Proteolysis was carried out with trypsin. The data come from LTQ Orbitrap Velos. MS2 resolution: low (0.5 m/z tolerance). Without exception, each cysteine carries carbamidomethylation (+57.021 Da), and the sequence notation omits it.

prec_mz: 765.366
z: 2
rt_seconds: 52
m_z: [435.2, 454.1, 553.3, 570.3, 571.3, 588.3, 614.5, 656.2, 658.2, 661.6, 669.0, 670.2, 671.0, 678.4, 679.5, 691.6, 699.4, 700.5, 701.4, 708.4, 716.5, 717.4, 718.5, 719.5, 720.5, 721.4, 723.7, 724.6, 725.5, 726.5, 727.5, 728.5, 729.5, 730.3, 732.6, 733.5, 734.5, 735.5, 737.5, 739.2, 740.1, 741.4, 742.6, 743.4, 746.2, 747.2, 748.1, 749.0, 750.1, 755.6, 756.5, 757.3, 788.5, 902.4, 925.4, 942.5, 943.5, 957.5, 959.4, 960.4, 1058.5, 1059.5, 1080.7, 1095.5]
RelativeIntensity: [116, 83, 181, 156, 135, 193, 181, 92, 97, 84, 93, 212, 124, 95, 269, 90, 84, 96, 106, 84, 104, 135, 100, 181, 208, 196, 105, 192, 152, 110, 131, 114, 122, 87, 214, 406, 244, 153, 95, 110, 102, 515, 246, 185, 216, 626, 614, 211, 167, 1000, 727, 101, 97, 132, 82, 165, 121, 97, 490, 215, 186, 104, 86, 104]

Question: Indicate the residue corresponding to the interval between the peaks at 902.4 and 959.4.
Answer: A residue mass of 57.0, that of glycine (G), matches the observed gap of 57.0.

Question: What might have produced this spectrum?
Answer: ATLGEVGNAEH[Oxidation]M[Oxidation]LR
Confidence: 90%

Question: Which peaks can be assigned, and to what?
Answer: 435.2 y3 | 588.3 y4 | 717.4 y5 | 788.5 y6 | 902.4 y7 | 959.4 y8 | 1058.5 y9 | 679.5 y12²⁺ | 942.5 b10 | 1095.5 b11 | 570.3 y4-H2O | 553.3 b6-H2O | 925.4 b10-NH3 | 943.5 b10 13C | 960.4 y8 13C | 1059.5 y9 13C

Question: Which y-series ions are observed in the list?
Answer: y3, y4, y5, y6, y7, y8, y9 and y12.

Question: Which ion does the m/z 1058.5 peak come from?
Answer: m/z 1058.5 is identified as y9, representing the last 9 residues (VGNAEHMLR), charge 1+.

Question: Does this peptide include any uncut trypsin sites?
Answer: Zero missed sites.